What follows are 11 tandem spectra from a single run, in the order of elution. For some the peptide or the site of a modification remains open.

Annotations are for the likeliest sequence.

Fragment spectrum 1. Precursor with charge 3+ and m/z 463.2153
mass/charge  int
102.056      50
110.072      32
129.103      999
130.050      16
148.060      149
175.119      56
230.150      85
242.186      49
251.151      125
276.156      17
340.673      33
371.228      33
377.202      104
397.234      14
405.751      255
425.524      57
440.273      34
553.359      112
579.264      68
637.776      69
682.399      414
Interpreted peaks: 148.060 (y1); 276.156 (y2); 377.202 (y3); 579.264 (y5); 637.776 (y11 2+); 425.524 (y11 3+); 251.151 (b2); 340.673 (b6 2+); 130.050 (y1-H2O); 102.056 (Imm-E); 110.072 (Imm-H)
Ranked matches:
1. LHKDADESDTKE	99%
Probably co-isolated: IKEIHKR, 2+, precursor 462.29. Ions: 175.119 (y1); 242.186 (b2); 371.228 (b3); 440.273 (y3); 553.359 (y4); 682.399 (y5)

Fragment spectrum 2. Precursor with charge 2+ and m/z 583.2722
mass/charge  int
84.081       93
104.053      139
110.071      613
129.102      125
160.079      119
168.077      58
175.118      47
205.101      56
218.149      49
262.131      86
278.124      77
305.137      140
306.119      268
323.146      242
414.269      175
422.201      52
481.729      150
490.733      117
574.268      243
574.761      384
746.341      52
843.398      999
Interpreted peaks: 175.118 (y1); 746.341 (y6); 843.398 (y7); 422.201 (y7 2+); 490.733 (y8 2+); 323.146 (b3); 481.729 (y8-H2O 2+); 168.077 (b2-H2O); 305.137 (b3-H2O); 306.119 (b3-NH3); 574.268 (prec-H2O 2+); 574.761 (prec-NH3 2+); 110.071 (Imm-H)
Ranked matches:
1. QGHPYYSSAR	90%

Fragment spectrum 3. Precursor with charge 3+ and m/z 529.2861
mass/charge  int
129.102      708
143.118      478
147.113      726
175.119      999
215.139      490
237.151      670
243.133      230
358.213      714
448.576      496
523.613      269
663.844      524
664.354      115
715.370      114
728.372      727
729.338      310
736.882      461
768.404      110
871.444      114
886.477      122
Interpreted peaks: 175.119 (y1); 237.151 (y4 2+); 358.213 (y6 2+); 448.576 (y11 3+); 736.882 (y12 2+); 243.133 (b2); 663.844 (y11-NH3 2+); 728.372 (y12-NH3 2+); 215.139 (a2); 523.613 (prec-NH3 3+)
Ranked matches:
1. IEQSRQELEAARR	90%

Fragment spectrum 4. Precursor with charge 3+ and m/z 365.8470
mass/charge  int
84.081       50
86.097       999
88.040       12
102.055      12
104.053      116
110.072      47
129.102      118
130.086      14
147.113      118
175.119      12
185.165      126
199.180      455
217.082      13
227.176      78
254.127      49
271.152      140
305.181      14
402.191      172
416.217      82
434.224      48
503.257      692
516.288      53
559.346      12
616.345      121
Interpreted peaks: 147.113 (y1); 305.181 (y3); 434.224 (y4); 271.152 (b2); 402.191 (b3); 129.102 (y1-H2O); 130.086 (y1-NH3); 416.217 (y4-H2O); 254.127 (b2-NH3); 84.081 (Imm-K-NH3); 102.055 (Imm-E); 104.053 (Imm-M)
Ranked matches:
1. NRMPYESAK	99%

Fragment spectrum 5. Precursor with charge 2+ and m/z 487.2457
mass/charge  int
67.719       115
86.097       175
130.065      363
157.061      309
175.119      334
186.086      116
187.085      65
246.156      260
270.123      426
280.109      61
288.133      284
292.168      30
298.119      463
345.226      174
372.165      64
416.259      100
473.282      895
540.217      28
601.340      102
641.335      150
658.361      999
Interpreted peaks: 175.119 (y1); 246.156 (y2); 345.226 (y3); 416.259 (y4); 473.282 (y5); 601.340 (y6); 658.361 (y7); 641.335 (y7-NH3); 298.119 (b2-H2O); 540.217 (b5-H2O); 288.133 (a2); 186.086 (int(GQ)); 372.165 (int(WGQ))
Ranked matches:
1. EWGQGAVAR	99%

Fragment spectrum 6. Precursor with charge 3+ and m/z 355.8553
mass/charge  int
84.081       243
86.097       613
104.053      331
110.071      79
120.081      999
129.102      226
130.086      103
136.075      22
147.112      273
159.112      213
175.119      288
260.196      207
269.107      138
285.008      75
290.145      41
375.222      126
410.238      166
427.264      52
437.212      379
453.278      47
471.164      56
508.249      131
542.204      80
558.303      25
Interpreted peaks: 175.119 (y1); 290.145 (y2); 437.212 (y3); 508.249 (y4); 427.264 (b4); 558.303 (b5); 410.238 (b4-NH3); 84.081 (Imm-K-NH3); 86.097 (Imm-L/I); 104.053 (Imm-M); 120.081 (Imm-F)
Ranked matches:
1. KAINMAFDR	75%
2. KALNMAFDR	25%
Leucine and isoleucine cannot be told apart here.

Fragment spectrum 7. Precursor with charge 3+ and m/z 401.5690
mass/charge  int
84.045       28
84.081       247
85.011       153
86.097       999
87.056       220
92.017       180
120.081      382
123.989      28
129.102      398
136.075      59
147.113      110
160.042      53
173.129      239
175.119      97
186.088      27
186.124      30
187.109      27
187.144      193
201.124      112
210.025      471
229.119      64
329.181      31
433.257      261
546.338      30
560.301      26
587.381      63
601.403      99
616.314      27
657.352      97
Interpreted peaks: 147.113 (y1); 560.301 (y5); 657.352 (y6); 329.181 (y6 2+); 433.257 (b3); 546.338 (b4); 129.102 (y1-H2O); 201.124 (y2-NH3); 84.081 (Imm-K-NH3); 86.097 (Imm-L/I); 87.056 (Imm-N); 136.075 (Imm-Y)
Ranked matches:
1. RLYLPDINAK	90%

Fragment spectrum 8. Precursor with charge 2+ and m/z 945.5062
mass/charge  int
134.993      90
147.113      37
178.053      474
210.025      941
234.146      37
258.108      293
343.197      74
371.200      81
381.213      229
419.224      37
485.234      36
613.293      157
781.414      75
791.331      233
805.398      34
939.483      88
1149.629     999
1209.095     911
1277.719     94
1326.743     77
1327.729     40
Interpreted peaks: 147.113 (y1); 234.146 (y2); 381.213 (y3); 939.483 (y9); 1149.629 (y11); 1277.719 (y12); 258.108 (b3); 485.234 (b5); 613.293 (b6)
Ranked matches:
1. AADINQKPIGTGPFVFSK	99%

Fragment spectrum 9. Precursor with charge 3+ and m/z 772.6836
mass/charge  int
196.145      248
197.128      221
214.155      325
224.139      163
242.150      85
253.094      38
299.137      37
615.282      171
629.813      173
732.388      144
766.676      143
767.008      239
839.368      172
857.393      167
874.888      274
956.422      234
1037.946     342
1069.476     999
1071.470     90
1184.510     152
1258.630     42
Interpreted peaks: 857.393 (y6); 1069.476 (y8); 1184.510 (y9); 839.368 (y13 2+); 874.888 (y14 2+); 956.422 (y15 2+); 1037.946 (y16 2+); 242.150 (b2); 1071.470 (b17 2+); 224.139 (b2-H2O); 615.282 (b10-H2O 2+); 214.155 (a2); 766.676 (prec-H2O 3+); 767.008 (prec-NH3 3+); 253.094 (int(DH))
Ranked matches:
1. QLYYALQDHDPDFQEMFR	90%

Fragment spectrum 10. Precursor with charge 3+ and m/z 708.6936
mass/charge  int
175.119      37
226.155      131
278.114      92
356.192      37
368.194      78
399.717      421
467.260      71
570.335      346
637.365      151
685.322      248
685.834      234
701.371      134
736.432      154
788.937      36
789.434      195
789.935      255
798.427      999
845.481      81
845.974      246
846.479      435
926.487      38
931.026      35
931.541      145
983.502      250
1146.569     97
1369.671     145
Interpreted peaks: 175.119 (y1); 570.335 (y5); 701.371 (y6); 798.427 (y7); 399.717 (y7 2+); 926.487 (y9); 983.502 (y10); 1146.569 (y11); 278.114 (int(YGG)); 368.194 (int(PGVN)); 467.260 (int(PGVNV))
Ranked matches:
1. (-17.03)-QMPGVNVVAVYGGAPMGPQLR	90%

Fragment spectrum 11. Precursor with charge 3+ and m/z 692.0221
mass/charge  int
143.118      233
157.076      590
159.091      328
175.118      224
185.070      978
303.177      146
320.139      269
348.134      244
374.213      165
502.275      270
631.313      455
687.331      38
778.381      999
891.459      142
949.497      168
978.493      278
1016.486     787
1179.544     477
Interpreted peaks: 175.118 (y1); 303.177 (y2); 374.213 (y3); 502.275 (y4); 631.313 (y5); 778.381 (y6); 891.459 (y7); 978.493 (y8); 949.497 (b8); 143.118 (a2); 159.091 (Imm-W)
Ranked matches:
1. AVWKPFGYFSLFEQAQR	99%

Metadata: Organism: Pseudomonas putida KT2440. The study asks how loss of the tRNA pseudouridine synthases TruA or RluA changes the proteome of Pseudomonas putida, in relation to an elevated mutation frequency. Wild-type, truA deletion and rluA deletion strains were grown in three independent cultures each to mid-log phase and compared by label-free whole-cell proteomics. Protease for the digest: trypsin. Data acquired on LTQ Orbitrap XL.